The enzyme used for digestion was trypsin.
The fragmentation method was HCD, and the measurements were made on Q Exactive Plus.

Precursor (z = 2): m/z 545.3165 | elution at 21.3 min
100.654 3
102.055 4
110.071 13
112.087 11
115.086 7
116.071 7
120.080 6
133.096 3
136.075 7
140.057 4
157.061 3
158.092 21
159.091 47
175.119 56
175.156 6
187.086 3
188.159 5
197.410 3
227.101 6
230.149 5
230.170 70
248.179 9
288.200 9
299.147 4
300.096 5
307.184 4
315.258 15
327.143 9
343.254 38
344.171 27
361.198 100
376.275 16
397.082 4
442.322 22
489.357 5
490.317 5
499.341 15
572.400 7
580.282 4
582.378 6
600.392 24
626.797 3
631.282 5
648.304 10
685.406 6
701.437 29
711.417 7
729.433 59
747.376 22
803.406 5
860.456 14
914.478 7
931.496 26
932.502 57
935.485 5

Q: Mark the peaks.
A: 175.119 (y1) | 361.198 (y2) | 648.304 (y5) | 747.376 (y6) | 343.254 (b1) | 442.322 (b2) | 499.341 (b3) | 600.392 (b4) | 729.433 (b5) | 158.092 (y1-17) | 344.171 (y2-17) | 631.282 (y5-17) | 582.378 (b4-18) | 711.417 (b5-18) | 315.258 (a1) | 572.400 (a4) | 701.437 (a5) | 102.055 (immonium E) | 112.087 (immonium R-17) | 159.091 (immonium W) | 230.170 (intact tag)

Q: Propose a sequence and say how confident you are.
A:
1. [TMT6plex]-LVGTEWR (0.99)

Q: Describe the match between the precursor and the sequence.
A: That is an error of +0.3 ppm, since the calculated m/z is 545.3163.

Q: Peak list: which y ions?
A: y1, y2, y5 and y6.

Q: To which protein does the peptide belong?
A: Protein polybromo-1 (PBRM1, Q90941), residues 1411 to 1417.